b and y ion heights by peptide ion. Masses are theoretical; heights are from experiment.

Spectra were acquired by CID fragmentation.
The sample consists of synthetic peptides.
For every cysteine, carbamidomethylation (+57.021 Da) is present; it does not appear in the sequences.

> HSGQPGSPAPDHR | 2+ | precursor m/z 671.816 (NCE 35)
225.098 <4> <b2>
282.120 <2> <b3>
312.178 <71> <y2>
410.178 <19> <b4>
467.230 <3> <y9^2>
524.258 <5> <y4>
559.771 <2> <y11^2>
564.253 <3> <b6>
595.295 <2> <y5>
603.286 <10> <y12^2>
651.284 <15> <b7>
692.347 <14> <y6>
779.379 <3> <y7>
819.374 <6> <b9>
836.401 <1> <y8>
933.454 <57> <y9>
1031.454 <100> <b11>
1061.512 <2> <y10>
1118.534 <23> <y11>
1168.513 <4> <b12>
1205.566 <3> <y12>

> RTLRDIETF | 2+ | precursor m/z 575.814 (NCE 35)
166.086 <3> <y1>
258.156 <1> <b2>
264.174 <8> <b4^2>
267.134 <15> <y2>
321.688 <100> <b5^2>
371.240 <5> <b3>
378.230 <7> <b6^2>
396.177 <1> <y3>
442.751 <48> <b7^2>
447.240 <1> <y7^2>
493.275 <27> <b8^2>
497.764 <1> <y8^2>
509.261 <4> <y4>
527.341 <3> <b4>
624.288 <1> <y5>
642.368 <11> <b5>
755.452 <2> <b6>
884.495 <1> <b7>
893.473 <4> <y7>
985.543 <1> <b8>
994.520 <8> <y8>

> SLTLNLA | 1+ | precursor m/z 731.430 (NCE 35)
302.171 <4> <b3>
317.182 <3> <y3>
415.255 <4> <b4>
430.266 <5> <y4>
529.298 <19> <b5>
531.314 <12> <y5>
642.382 <100> <b6>

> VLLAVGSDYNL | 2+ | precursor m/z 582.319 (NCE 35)
213.160 <7> <b2>
246.145 <6> <y2>
326.244 <12> <b3>
397.281 <38> <b4>
409.208 <3> <y3>
496.349 <100> <b5>
524.235 <26> <y4>
553.371 <35> <b6>
611.267 <9> <y5>
640.403 <21> <b7>
668.289 <93> <y6>
755.430 <4> <b8>
767.357 <50> <y7>
838.394 <22> <y8>
918.493 <22> <b9>
951.478 <4> <y9>
1032.536 <44> <b10>

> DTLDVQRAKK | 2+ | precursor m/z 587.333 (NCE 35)
217.082 <17> <b2>
275.208 <8> <y2>
330.166 <7> <b3>
346.245 <4> <y3>
365.240 <25> <y6^2>
414.714 <2> <b7^2>
422.754 <16> <y7^2>
445.193 <38> <b4>
450.233 <2> <b8^2>
479.296 <43> <y8^2>
502.346 <36> <y4>
514.280 <30> <b9^2>
529.819 <100> <y9^2>
544.261 <17> <b5>
630.405 <27> <y5>
672.320 <10> <b6>
729.473 <68> <y6>
828.421 <13> <b7>
844.500 <33> <y7>
899.458 <38> <b8>
957.584 <10> <y8>
1027.553 <95> <b9>

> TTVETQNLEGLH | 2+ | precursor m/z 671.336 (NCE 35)
302.171 <4> <b3>
326.182 <35> <y3>
431.214 <15> <b4>
455.225 <42> <y4>
456.233 <15> <y8^2>
532.261 <8> <b5>
568.309 <27> <y5>
570.288 <100> <y10^2>
620.812 <8> <y11^2>
660.320 <8> <b6>
682.352 <50> <y6>
774.363 <8> <b7>
810.410 <35> <y7>
887.447 <15> <b8>
911.458 <92> <y8>
1016.490 <19> <b9>
1040.501 <73> <y9>
1139.569 <38> <y10>
1186.595 <23> <b11>